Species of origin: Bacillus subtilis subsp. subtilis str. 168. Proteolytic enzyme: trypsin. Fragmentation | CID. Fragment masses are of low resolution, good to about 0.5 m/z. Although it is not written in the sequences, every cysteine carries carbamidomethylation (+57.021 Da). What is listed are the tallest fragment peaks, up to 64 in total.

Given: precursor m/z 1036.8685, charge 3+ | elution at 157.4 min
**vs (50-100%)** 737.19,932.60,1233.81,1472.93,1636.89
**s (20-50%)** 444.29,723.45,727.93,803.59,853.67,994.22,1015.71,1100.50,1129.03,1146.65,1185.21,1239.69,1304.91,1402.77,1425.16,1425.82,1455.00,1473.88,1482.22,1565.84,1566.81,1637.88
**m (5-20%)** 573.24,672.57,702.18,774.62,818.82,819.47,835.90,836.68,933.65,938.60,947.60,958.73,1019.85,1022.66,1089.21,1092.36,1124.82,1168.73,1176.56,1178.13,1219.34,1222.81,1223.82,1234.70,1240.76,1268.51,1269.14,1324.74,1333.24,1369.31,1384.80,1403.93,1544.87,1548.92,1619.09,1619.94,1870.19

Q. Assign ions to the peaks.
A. 444.29 y4, 672.57 y6, 803.59 y7, 932.60 y8, 1146.65 y10, 1233.81 y11, 1304.91 y12, 1472.93 y14, 737.19 y14^2, 1870.19 y17, 1100.50 y21^2, 1129.03 y22^2, 1185.21 y23^2, 853.67 b9, 1168.73 b13, 1239.69 b14, 1402.77 b15, 702.18 b15^2, 1565.84 b16, 1636.89 b17, 938.60 b20^2, 1089.21 b23^2, 1219.34 b25^2, 1333.24 b27^2, 1425.16 b29^2, 1482.22 b30^2, 1015.71 y9-H2O, 723.45 b8-NH3, 1384.80 b15-H2O, 774.62 b16-H2O^2, 933.65 y8 M+1, 1234.70 y11 M+1, 1240.76 b14 M+1, 1403.93 b15 M+1, 1473.88 y14 M+1, 1566.81 b16 M+1, 1637.88 b17 M+1

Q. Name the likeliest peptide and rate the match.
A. GGGEIVNLLGNGSAYYAPAASLTEMVEAILK
Confidence: high, 99%
Alternatives: none close

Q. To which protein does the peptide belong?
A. Malate dehydrogenase (mdh, P49814), residues 217 to 247.

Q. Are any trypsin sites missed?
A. The peptide contains none.